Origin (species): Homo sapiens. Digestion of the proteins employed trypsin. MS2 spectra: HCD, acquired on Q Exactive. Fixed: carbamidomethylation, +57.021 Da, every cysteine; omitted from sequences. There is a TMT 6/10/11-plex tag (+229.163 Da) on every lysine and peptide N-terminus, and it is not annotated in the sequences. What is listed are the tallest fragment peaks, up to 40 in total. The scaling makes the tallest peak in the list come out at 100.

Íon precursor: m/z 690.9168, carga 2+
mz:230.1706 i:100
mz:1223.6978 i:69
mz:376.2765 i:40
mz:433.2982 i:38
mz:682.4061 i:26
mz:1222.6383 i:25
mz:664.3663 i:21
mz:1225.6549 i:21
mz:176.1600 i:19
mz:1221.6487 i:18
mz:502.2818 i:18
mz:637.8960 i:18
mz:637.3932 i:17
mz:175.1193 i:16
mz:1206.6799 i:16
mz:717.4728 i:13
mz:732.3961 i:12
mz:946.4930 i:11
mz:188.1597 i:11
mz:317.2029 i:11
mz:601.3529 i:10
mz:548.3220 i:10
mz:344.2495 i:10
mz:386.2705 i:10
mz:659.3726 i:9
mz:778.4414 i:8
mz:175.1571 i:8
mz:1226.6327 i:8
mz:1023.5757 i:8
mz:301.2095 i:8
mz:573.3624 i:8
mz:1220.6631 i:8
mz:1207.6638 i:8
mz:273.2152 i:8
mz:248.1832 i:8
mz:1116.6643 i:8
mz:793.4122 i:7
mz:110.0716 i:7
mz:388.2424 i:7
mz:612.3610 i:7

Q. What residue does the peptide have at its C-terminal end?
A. Lysine (K)

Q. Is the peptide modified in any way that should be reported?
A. No modifications to list.

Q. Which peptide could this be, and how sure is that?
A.
* RYDEIVK (prob. 98%)

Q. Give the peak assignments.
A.
376.2765 → y1
717.4728 → y4
386.2705 → b1
664.3663 → b3
793.4122 → b4
682.4061 → p-NH3++
230.1706 → cleaved tag

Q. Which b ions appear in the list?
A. b1, b3 and b4.